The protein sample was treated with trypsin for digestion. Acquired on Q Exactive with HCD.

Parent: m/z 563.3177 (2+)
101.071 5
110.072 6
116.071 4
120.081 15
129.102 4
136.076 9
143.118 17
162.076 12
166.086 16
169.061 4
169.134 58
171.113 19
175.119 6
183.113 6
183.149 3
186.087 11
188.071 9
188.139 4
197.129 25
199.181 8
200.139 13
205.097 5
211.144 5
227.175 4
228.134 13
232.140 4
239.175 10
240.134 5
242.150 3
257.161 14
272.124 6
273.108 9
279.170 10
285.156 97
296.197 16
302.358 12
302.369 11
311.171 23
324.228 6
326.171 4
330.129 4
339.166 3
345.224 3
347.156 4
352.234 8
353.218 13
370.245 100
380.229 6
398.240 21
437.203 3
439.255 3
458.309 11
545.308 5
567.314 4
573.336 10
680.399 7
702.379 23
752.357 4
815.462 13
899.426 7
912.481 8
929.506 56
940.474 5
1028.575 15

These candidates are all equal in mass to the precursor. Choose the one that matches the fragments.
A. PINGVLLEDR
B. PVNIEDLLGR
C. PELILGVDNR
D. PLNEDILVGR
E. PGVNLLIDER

B: PVNIEDLLGR. Ion types: b and y; matched: 3 for A, 11 for B, 2 for C, 4 for D and 2 for E.

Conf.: 0.99
Peak assignments: 175.119 y1, 232.140 y2, 345.224 y3, 458.309 y4, 573.336 y5, 702.379 y6, 815.462 y7, 929.506 y8, 1028.575 y9, 197.129 b2, 311.171 b3, 912.481 y8-NH3, 169.134 a2